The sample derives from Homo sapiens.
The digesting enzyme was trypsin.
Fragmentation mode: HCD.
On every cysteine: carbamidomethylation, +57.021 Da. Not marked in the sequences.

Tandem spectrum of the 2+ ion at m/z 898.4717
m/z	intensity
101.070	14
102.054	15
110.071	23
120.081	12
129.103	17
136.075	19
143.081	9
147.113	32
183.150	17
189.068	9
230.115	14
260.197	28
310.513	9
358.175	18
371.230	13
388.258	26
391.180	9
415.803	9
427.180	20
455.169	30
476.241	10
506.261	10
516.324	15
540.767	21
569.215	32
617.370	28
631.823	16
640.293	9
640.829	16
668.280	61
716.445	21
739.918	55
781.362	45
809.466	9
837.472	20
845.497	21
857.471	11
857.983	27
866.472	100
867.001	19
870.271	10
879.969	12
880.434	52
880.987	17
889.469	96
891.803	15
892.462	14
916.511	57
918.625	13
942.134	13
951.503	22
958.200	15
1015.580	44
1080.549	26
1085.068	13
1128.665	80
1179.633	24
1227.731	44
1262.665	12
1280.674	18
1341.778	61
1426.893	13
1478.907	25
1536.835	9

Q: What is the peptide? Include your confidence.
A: [+42.0106]-M[+15.9949]QHNVLVAEVTQQLK - near certain

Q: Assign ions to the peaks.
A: 101.070 -> Imm-Q, 102.054 -> Imm-E, 110.071 -> Imm-H, 129.103 -> y1-H2O, 147.113 -> y1, 230.115 -> internal-TQ, 260.197 -> y2, 358.175 -> internal-TQQ, 371.230 -> y3-NH3, 388.258 -> y3, 427.180 -> a3, 455.169 -> b3, 476.241 -> b8^2, 540.767 -> b9^2, 569.215 -> b4, 617.370 -> y5, 631.823 -> b11-H2O^2, 640.293 -> a5, 640.829 -> b11^2, 668.280 -> b5, 739.918 -> y13^2, 781.362 -> b6, 866.472 -> p-CH4SO^2, 880.434 -> b7, 889.469 -> p-H2O^2, 916.511 -> y8, 1015.580 -> y9, 1128.665 -> y10, 1227.731 -> y11, 1341.778 -> y12